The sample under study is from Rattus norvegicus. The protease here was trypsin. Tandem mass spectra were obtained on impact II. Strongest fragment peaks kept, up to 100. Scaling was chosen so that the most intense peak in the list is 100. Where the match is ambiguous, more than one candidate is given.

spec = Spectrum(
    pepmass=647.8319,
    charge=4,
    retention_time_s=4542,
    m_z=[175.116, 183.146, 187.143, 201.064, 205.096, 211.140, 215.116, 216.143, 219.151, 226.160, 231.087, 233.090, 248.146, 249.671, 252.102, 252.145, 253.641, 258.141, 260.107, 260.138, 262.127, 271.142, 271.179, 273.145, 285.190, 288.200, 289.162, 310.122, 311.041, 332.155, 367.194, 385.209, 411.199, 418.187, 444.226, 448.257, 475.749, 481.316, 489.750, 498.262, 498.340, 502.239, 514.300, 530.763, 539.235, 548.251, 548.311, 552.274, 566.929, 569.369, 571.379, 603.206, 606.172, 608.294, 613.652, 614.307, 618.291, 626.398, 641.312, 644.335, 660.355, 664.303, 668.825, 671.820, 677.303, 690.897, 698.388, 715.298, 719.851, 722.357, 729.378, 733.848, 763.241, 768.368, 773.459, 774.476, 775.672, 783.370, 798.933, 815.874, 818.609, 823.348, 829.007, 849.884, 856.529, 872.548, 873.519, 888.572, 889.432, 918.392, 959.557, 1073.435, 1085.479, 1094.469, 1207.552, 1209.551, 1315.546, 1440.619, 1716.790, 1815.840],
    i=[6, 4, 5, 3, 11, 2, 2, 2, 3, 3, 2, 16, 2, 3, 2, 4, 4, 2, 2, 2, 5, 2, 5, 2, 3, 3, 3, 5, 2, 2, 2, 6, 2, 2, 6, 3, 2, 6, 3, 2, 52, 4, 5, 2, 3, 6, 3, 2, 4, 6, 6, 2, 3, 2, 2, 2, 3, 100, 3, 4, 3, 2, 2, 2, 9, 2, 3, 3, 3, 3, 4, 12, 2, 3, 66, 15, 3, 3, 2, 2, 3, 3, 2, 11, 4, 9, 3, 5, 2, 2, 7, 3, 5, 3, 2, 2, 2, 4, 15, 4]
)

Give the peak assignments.
175.116	y1
183.146	internal PI-CO
205.096	internal FG
211.140	internal PI
249.671	y4 2+
260.138	b2
271.179	y2-NH3
273.145	b5 2+
285.190	y5 2+
288.200	y2
444.226	b4
481.316	y4-NH3
498.340	y4
569.369	y5
626.398	y6
644.335	b6
677.303	b13 2+
733.848	b14 2+
773.459	y7
849.884	b16-H2O 2+
872.548	y8
959.557	y9
1207.552	b12-NH3
1716.790	b16
1815.840	b17

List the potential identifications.
MKPSTVVGDHGDEIYSVFGAPILR (prob. 99%)

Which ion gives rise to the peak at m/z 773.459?
What appears at m/z 773.459 is y7, namely the last 7 residues (FGAPILR), charge 1+.

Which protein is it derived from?
Carboxylesterase 1E (Ces1e, Q63108), residues 457 to 480 (not unique: other genes encoding it, 1).

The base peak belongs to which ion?
Ion y6 is the peak at m/z 626.398: the last 6 residues (GAPILR), charge 1+.

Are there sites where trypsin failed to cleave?
No.